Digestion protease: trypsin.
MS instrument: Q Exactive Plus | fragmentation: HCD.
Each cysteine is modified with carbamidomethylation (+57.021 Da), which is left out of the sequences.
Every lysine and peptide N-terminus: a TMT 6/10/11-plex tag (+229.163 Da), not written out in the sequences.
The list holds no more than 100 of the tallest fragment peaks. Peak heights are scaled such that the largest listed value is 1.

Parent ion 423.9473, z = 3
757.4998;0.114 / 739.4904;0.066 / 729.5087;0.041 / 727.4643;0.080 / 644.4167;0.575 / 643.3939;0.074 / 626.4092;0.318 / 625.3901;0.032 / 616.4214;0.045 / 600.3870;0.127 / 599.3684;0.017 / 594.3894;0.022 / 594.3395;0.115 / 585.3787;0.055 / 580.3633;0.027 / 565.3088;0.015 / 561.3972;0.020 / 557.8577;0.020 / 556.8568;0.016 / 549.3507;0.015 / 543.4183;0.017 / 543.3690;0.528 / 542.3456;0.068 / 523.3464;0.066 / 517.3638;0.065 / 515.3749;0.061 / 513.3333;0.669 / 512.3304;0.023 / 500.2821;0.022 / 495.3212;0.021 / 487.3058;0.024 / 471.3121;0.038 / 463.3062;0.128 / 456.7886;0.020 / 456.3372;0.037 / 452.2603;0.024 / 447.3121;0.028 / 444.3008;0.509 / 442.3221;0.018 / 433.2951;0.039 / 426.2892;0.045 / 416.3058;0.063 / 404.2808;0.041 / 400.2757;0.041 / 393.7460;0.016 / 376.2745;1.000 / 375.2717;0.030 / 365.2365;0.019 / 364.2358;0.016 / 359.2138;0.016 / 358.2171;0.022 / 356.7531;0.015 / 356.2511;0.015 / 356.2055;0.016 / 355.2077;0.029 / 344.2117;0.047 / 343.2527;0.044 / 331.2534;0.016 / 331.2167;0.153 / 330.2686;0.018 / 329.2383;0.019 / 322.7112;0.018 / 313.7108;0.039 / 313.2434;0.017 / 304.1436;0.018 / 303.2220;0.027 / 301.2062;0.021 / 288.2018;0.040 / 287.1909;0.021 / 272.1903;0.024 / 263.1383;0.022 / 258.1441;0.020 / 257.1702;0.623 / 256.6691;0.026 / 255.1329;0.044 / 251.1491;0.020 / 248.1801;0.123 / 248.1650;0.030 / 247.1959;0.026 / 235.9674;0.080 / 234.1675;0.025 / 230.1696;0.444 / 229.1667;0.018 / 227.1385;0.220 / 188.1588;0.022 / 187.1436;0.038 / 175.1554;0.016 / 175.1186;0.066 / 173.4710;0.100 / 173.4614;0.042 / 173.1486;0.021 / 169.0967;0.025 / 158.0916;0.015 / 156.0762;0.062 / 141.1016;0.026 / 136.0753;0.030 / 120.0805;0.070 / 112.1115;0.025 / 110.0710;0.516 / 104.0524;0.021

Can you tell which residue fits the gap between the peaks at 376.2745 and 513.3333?
The interval measures 137.0588 and matches histidine (H), residue mass 137.0589.

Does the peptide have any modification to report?
Modifications to report: none.

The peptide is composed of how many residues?
Residue count: 7.

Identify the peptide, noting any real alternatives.
TLVTLHK
Estimated confidence: firm
Competing matches: none found

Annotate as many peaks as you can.
Imm-H 110.07
cleaved tag 230.17
internal LH 251.15
y(2)++ 257.17
a(1) 303.22
y(3)++ 313.71
b(1) 331.22
y(4)++ 364.24
y(1) 376.27
a(2) 416.31
b(2)-H2O 426.29
b(2) 444.30
y(2)-H2O 495.32
y(2) 513.33
a(3) 515.37
b(3) 543.37
a(4) 616.42
b(4) 644.42
y(4) 727.46
a(5) 729.51
b(5)-H2O 739.49
b(5) 757.50

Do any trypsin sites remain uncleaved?
It has none.